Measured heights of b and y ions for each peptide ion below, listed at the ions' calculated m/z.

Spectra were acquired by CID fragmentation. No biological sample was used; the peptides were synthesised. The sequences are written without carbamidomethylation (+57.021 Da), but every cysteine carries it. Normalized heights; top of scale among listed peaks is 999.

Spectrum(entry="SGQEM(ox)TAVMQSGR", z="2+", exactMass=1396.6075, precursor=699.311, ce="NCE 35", x=[232.140,273.119,319.172,339.174,402.162,425.216,447.231,498.734,549.197,563.255,578.271,627.284,650.245,655.795,677.340,721.282,748.377,820.351,849.425,951.391,996.460,1079.450,1125.503,1166.482,1223.503,1253.561,1310.583], height=[53,30,219,10,64,14,363,4,77,19,999,110,78,36,558,122,278,342,408,173,221,183,158,73,21,1,1], ann=["y2","b3","y3","y6²⁺","b4","y8²⁺","y4","y9²⁺","b5","y10²⁺","y5","y11²⁺","b6","y12²⁺","y6","b7","y7","b8","y8","b9","y9","b10","y10","b11","b12","y11","y12"])

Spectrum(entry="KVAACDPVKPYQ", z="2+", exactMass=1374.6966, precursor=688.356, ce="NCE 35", x=[228.171,299.208,310.140,323.155,366.208,370.245,407.193,421.215,485.263,503.737,530.276,533.789,535.287,539.255,574.774,615.321,624.308,634.356,645.302,731.409,742.355,841.424,846.436,969.519,1006.466,1066.571,1077.503,1148.541,1229.635,1247.609], height=[12,26,79,1,2,40,530,2,9,15,67,25,174,9,13,174,78,91,999,846,39,294,115,929,134,13,112,278,107,108], ann=["b2","b3","y2","b6²⁺","y6²⁺","b4","y3","b8²⁺","b9²⁺","y8²⁺","b5","b10²⁺","y4","y9²⁺","y10²⁺","b11²⁺","y11²⁺","y5","b6","y6","b7","b8","y7","b9","y8","b10","y9","y10","b11","y11"])

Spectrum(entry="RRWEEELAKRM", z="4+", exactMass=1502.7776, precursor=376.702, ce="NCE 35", x=[150.058,157.108,167.101,169.102,206.797,210.115,217.631,250.148,253.130,253.149,296.144,306.159,309.691,313.210,314.669,333.838,335.839,357.517,379.191,397.866,400.216,434.254,438.734,443.712,449.899,452.249,499.289,500.254,503.255,505.292,535.773,596.295,599.820,618.376,628.331,674.346,747.418,876.461,886.417,999.501], height=[9,41,8,2,7,2,18,22,94,94,10,131,389,47,138,14,6,45,58,2,10,339,96,999,23,70,11,329,19,273,81,24,65,18,5,4,5,2,1,1], ann=["y1","b2²⁺","b3³⁺","y4³⁺","y5³⁺","b4³⁺","y3²⁺","b3²⁺","b5³⁺","y4²⁺","b6³⁺","y2","y5²⁺","b2","b4²⁺","b7³⁺","y8³⁺","b8³⁺","b5²⁺","y9³⁺","b9³⁺","y3","y7²⁺","b6²⁺","y10³⁺","b10³⁺","b3","b7²⁺","y8²⁺","y4","b8²⁺","y9²⁺","b9²⁺","y5","b4","y10²⁺","y6","y7","b6","b7"])

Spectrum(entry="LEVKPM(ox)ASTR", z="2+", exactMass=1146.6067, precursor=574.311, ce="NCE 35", x=[175.119,243.134,276.167,284.179,291.139,339.666,342.202,363.199,403.713,434.236,436.731,453.247,470.297,487.255,517.769,567.350,581.271,678.324,714.385,785.423,806.419,872.455,905.487,973.502,1034.530], height=[46,107,40,14,6,46,60,3,59,16,999,287,41,51,148,9,21,352,18,20,70,168,73,20,4], ann=["y1","b2","y2","b5²⁺","y5²⁺","y6²⁺","b3","y3","y7²⁺","y4","b8²⁺","y8²⁺","b4","b9²⁺","y9²⁺","b5","y5","y6","b6","b7","y7","b8","y8","b9","y9"])

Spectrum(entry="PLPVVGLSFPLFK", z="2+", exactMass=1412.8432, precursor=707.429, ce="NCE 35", x=[211.144,294.181,308.197,407.265,426.255,504.300,504.318,506.334,563.355,602.360,651.386,658.902,676.439,738.419,763.471,851.503,908.524,910.540,1007.592,1106.661,1120.677,1203.714,1267.745,1316.798], height=[26,12,7,55,8,224,224,102,65,999,328,82,223,145,159,42,167,152,90,13,12,288,54,3], ann=["b2","y2","b3","y3","y7²⁺","y9²⁺","y4","b5","b6","y11²⁺","y5","y12²⁺","b7","y6","b8","y7","y8","b9","y9","y10","b11","y11","b12","y12"])

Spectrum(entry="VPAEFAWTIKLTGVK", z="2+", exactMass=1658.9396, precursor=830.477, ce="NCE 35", x=[246.181,268.166,303.203,397.208,404.250,430.284,517.334,523.324,544.277,558.842,572.313,615.314,632.377,645.429,679.379,696.898,707.890,732.417,757.424,758.513,780.943,801.393,859.561,902.441,1015.525,1045.641,1116.678,1143.620,1256.704,1263.746,1357.751,1392.789,1414.773,1463.826,1513.841,1560.878], height=[7,15,39,62,55,18,138,24,82,21,40,104,100,180,24,84,38,157,115,184,999,159,352,44,80,505,373,50,60,263,54,66,29,104,75,8], ann=["y2","b3","y3","b4","y4","y8²⁺","y5","y9²⁺","b5","y10²⁺","b10²⁺","b6","y11²⁺","y6","b12²⁺","y12²⁺","b13²⁺","y13²⁺","b14²⁺","y7","y14²⁺","b7","y8","b8","b9","y9","y10","b10","b11","y11","b12","y12","b13","y13","b14","y14"])

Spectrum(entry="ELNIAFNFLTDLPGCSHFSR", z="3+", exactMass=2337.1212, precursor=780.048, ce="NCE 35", x=[243.134,273.643,317.159,357.177,397.174,409.219,470.261,474.211,530.753,541.298,588.267,633.310,638.791,688.366,695.333,793.341,802.409,825.888,850.362,899.422,934.941,947.415,949.478,965.462,991.483,1048.505,1060.499,1062.562,1082.512,1105.047,1163.609,1175.526,1276.574,1278.636,1389.658,1391.721], height=[6,3,2,32,1,2,28,89,21,21,18,3,48,13,60,4,1,223,6,571,999,20,4,1,114,180,6,10,2,3,1,2,2,4,1,8], ann=["b2","y4²⁺","y5²⁺","b3","y6²⁺","y3","b4","y8²⁺","y9²⁺","b5","y10²⁺","y5","y11²⁺","b6","y12²⁺","y6","b7","y14²⁺","y7","y15²⁺","y16²⁺","y8","b8","b17²⁺","y17²⁺","y18²⁺","y9","b9","b19²⁺","y19²⁺","b10","y10","y11","b11","y12","b12"])

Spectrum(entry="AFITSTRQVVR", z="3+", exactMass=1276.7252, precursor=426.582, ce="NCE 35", x=[175.119,187.132,219.113,251.161,274.187,329.211,332.197,373.256,379.735,389.216,423.251,433.245,453.246,473.775,501.314,520.277,530.317,603.851,621.324,657.415,777.425], height=[11,2,113,1,5,9,29,3,41,10,1,11,4,185,12,4,999,36,1,1,1], ann=["y1","y3²⁺","b2","y4²⁺","y2","y5²⁺","b3","y3","y6²⁺","b7²⁺","y7²⁺","b4","b8²⁺","y8²⁺","y4","b5","y9²⁺","y10²⁺","b6","y5","b7"])

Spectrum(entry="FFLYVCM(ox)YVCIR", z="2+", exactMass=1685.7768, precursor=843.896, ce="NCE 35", x=[288.203,295.144,408.228,429.204,448.234,509.219,547.302,558.754,571.292,640.285,670.360,696.827,710.365,770.361,830.391,857.401,977.426,1017.431,1116.500,1140.489,1239.558,1279.563,1392.647,1399.588,1512.672], height=[62,184,198,5,751,15,237,74,171,209,320,596,221,78,96,124,89,999,649,141,573,457,80,98,223], ann=["y2","b2","b3","y6²⁺","y3","y7²⁺","y4","y8²⁺","b4","y9²⁺","b5","y10²⁺","y5","y11²⁺","b6","y6","b7","y7","y8","b8","b9","y9","y10","b10","b11"])

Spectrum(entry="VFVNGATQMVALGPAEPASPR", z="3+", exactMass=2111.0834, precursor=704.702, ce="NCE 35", x=[247.144,264.150,272.172,328.672,346.213,359.204,364.190,412.717,430.241,441.227,460.255,497.769,517.277,527.294,533.288,582.822,588.314,648.342,656.336,689.362,727.373,762.896,798.414,817.420,824.426,826.925,881.448,883.946,933.481,948.461,994.532,1007.015,1047.529,1065.569,1118.566,1164.637,1231.650,1288.672,1295.678,1456.762,1585.804], height=[128,5,7,5,56,15,6,292,5,112,51,37,36,356,46,25,103,56,127,88,34,111,63,77,567,165,373,543,999,86,53,26,138,37,271,4,100,143,2,2,3], ann=["b2","y5²⁺","y2","y6²⁺","b3","y3","y7²⁺","y8²⁺","y4","y9²⁺","b4","y10²⁺","b5","y5","y11²⁺","y12²⁺","b6","y13²⁺","y6","b7","y7","y15²⁺","y16²⁺","b8","y8","y17²⁺","y9","y18²⁺","y19²⁺","b9","y10","y20²⁺","b10","y11","b11","y12","b12","b13","y13","b15","b16"])

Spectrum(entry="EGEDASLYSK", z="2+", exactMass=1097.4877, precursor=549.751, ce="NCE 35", x=[187.071,234.145,299.166,316.114,334.684,392.198,397.208,431.141,485.230,502.178,510.292,589.210,597.324,668.361,702.294,783.388,865.357,912.431,952.389,969.452], height=[7,257,9,26,1,2,469,17,107,26,300,6,999,253,14,177,22,23,10,6], ann=["b2","y2","y5²⁺","b3","y6²⁺","y7²⁺","y3","b4","y9²⁺","b5","y4","b6","y5","y6","b7","y7","b8","y8","b9","y9"])

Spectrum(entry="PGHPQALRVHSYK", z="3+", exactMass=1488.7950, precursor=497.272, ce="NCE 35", x=[146.574,147.113,155.081,195.100,199.108,259.130,267.637,292.140,294.648,310.176,317.171,351.190,389.193,395.222,397.208,429.241,451.764,487.283,517.252,534.267,547.304,551.312,588.289,590.820,599.838,633.336,668.368,672.352,696.878,701.373,789.437,857.474,902.521,956.542,973.558,1093.601,1101.616], height=[1,11,17,17,18,13,15,138,21,32,6,19,21,27,60,58,41,44,21,23,57,37,56,138,999,34,178,316,158,36,5,2,2,3,9,1,2], ann=["b3²⁺","y1","b2","b4²⁺","y3²⁺","b5²⁺","y4²⁺","b3","b6²⁺","y2","y5²⁺","b7²⁺","b4","y6²⁺","y3","b8²⁺","y7²⁺","y8²⁺","b5","y4","b10²⁺","y9²⁺","b6","b11²⁺","y10²⁺","y5","y11²⁺","b12²⁺","y12²⁺","b7","y6","b8","y7","b9","y8","b10","y9"])